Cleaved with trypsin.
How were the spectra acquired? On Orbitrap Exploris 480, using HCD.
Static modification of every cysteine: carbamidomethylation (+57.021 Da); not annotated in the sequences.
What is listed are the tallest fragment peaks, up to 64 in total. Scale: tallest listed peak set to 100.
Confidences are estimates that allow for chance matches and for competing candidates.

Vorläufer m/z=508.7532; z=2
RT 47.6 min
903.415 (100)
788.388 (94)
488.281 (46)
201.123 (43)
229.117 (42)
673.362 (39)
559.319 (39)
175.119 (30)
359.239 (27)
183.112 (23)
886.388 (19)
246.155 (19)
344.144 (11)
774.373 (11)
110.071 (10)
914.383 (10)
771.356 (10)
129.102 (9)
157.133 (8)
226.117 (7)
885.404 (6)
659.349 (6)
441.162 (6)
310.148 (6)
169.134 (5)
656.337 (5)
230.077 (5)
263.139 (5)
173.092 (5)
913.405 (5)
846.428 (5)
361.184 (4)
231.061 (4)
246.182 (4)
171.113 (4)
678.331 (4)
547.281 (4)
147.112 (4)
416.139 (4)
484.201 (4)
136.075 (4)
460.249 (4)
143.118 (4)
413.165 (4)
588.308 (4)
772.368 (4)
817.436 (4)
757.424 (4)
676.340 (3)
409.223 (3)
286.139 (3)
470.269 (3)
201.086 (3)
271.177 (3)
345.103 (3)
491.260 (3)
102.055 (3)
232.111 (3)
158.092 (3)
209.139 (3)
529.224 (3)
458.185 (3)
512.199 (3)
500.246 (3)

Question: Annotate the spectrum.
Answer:
  102.06 immonium E
  158.09 y1-17
  173.09 AE-28 internal
  175.12 y1
  201.09 AE internal
  201.12 a2
  229.12 b2
  230.08 DN internal
  231.06 DD internal
  246.16 y2
  344.14 b3
  345.10 DDN internal
  359.24 y3
  416.14 DDNA internal
  441.16 b4-17
  458.19 b4
  470.27 y4-18
  488.28 y4
  512.20 b5-17
  529.22 b5
  559.32 y5
  656.34 y6-17
  673.36 y6
  771.36 b7
  788.39 y7
  885.40 y8-18
  886.39 y8-17
  903.42 y8

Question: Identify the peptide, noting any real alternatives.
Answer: LDDNAELAR, 99%

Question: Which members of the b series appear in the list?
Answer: b2, b3, b4, b5 and b7.